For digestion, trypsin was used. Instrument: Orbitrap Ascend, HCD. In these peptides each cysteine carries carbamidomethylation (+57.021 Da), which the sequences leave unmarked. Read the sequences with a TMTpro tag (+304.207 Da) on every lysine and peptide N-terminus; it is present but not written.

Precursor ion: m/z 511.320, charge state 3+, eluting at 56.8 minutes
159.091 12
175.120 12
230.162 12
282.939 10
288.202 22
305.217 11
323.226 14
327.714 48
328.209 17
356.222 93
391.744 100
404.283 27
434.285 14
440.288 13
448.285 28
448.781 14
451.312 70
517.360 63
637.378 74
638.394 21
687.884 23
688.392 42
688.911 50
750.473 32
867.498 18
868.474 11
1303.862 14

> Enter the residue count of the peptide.
It has 8 residues.

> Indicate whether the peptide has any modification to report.
No modifications to list.

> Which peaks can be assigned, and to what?
451.31: y1 +K | 750.47: y3 +LW | 404.28: b1 +V | 517.36: b2 +L | 327.71: b3^2+ +H | 356.22: b4^2+ +G | 391.74: b5^2+ +A | 448.29: b6^2+ +L | 434.29: y1-NH3 | 159.09: Imm-W

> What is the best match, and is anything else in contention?
VLHGALWK [0.99]

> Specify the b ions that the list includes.
b1, b2, b3, b4, b5 and b6.

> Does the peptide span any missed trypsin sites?
No missed sites.

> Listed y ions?
y1 and y3.